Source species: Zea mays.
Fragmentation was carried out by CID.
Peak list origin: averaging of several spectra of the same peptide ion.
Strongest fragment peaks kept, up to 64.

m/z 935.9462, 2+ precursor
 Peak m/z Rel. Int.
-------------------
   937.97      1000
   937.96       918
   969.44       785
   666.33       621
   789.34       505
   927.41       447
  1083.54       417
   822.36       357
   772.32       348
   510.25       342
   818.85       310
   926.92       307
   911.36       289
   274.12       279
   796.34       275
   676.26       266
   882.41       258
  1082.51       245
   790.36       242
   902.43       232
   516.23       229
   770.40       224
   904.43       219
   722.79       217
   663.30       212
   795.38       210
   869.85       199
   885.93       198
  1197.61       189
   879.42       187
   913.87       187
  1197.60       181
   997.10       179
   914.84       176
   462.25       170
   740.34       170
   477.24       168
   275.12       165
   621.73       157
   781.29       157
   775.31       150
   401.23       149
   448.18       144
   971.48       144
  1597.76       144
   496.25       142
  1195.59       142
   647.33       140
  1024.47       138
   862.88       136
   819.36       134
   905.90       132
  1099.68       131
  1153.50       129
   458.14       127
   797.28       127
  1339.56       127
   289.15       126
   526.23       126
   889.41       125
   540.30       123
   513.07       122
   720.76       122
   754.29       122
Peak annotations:
b2 274.12
int LLSS 401.23
b4 448.18
y4 510.25
y6 666.33
b6 676.26
b7-17 772.32
b7 789.34
y15-18^2 790.36
y7 795.38
y8 882.41
b8 902.43
precursor-18^2 926.92
precursor-17^2 927.41
y9 969.44
y10 1082.51
y11 1195.59
y15 1597.76
Proposed sequence: IC(cam)SSNNLLSSEGVEYAK (0.99)
Share of listed intensity explained: 37% | Cleavages seen: 9 of 16